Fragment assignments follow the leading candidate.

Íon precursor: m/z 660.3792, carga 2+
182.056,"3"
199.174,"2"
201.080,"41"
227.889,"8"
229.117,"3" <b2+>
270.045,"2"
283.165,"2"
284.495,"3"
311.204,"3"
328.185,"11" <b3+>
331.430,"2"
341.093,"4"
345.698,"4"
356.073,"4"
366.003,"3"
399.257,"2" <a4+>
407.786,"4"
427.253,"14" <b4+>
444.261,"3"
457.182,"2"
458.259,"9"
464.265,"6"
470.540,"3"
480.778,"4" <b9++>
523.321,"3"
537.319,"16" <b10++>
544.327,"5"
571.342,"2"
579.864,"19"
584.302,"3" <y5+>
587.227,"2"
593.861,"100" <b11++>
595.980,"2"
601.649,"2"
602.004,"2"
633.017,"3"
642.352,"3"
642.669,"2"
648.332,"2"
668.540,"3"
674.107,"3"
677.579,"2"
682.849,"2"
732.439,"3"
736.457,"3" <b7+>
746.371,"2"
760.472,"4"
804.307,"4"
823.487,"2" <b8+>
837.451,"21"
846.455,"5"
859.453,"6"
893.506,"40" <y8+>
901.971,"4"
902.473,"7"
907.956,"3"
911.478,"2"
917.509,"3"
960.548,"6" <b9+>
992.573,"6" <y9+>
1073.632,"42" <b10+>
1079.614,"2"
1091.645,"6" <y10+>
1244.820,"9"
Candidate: DIVVPLVSHLID
Reliability: firm
Modifications: none
Formula: C61H102N14O18
Theoretical neutral mass: 1318.7497 Da
Error: -4.4 ppm
Explained intensity: 52%
Cleavages seen: 8 of 11
Measured neutral mass: 1318.744 Da

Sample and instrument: Species sampled: Bombyx mori. Enzyme: trypsin. Spectra from LTQ Orbitrap.